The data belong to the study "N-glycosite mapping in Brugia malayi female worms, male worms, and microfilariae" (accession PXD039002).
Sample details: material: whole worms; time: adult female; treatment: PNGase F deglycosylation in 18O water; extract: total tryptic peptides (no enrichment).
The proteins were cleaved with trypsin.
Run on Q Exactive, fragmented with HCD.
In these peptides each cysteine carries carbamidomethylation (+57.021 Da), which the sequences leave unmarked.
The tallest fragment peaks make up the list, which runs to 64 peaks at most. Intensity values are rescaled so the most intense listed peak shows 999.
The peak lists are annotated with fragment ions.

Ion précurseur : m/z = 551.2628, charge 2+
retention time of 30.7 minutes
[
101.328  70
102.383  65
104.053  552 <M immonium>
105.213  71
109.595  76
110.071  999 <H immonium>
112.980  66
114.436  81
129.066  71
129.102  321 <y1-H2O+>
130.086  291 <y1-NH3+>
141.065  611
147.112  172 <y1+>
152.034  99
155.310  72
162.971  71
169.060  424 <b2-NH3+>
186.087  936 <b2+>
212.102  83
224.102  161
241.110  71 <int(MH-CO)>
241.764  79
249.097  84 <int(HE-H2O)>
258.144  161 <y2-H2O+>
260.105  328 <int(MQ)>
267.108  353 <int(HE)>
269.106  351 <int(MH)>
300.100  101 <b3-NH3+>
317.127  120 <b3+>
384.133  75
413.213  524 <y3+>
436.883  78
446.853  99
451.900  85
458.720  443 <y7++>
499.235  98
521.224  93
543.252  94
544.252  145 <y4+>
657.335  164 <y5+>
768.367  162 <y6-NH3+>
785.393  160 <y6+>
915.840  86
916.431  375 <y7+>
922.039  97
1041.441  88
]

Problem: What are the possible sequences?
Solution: ANMQLMHEK
Estimated confidence: firm

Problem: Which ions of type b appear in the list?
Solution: b2 and b3.

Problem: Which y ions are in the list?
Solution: y1, y3, y4, y5, y6 and y7.